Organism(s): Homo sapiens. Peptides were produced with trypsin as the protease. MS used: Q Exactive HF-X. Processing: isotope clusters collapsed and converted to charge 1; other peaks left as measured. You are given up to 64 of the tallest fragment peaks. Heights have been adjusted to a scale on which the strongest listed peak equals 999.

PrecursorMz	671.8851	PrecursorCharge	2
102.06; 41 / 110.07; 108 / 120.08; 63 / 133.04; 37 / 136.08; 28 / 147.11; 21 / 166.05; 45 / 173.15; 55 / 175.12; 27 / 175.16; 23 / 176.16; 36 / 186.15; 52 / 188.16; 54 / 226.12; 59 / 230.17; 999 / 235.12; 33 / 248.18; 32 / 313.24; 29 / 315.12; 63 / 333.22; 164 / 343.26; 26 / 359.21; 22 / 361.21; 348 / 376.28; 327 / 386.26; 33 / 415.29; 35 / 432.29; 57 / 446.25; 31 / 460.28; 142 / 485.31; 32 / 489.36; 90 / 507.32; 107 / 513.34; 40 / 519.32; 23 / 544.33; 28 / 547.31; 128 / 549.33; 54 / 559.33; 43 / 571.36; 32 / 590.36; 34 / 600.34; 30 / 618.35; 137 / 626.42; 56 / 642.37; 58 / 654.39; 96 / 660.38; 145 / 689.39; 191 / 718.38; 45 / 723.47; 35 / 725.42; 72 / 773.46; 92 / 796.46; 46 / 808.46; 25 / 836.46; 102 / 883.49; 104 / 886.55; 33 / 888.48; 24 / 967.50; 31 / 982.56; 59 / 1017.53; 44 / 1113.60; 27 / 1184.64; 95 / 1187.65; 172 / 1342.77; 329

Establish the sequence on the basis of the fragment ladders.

Precursor m/z 671.8851 at 2+ works out to 1341.756 Da neutral mass.

y series | from C-terminus | start H2O + H+ (19.018):
y1 376.28: +357.26 = K(+229.16)
y2 507.32: +131.04 = M
y3 654.39: +147.07 = F
y4 725.42: +71.03 = A
y5 796.46: +71.04 = A
y6 883.49: +87.03 = S
y7 982.56: +99.07 = V
MH+ minus the last y ion: 360.20 = M with the terminal +229.16

b ladder, starting at 1.007 for a proton, read from the N-terminus:
b1 361.21: +360.20 = M with the terminal +229.16
b2 460.28: +99.07 = V
b3 547.31: +87.03 = S
b4 618.35: +71.04 = A
b5 689.39: +71.04 = A
b6 836.46: +147.07 = F
b7 967.50: +131.04 = M
Spacing between the final b ion and MH+ minus water: 357.25 = K(+229.16)

This spectrum was matched to (tmt)-MVSAAFMK(tmt), which has a computed mass of 1341.755 Da.

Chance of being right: 0.99
Fragment ions: 120.08: Imm-F, 230.17: intact tag, 333.22: a1, 361.21: b1, 376.28: y1, 432.29: a2, 460.28: b2, 507.32: y2, 519.32: a3, 547.31: b3, 590.36: a4, 600.34: b4-H2O, 618.35: b4, 654.39: y3, 689.39: b5, 725.42: y4, 796.46: y5, 808.46: a6, 836.46: b6, 883.49: y6, 967.50: b7, 982.56: y7, 1342.77: prec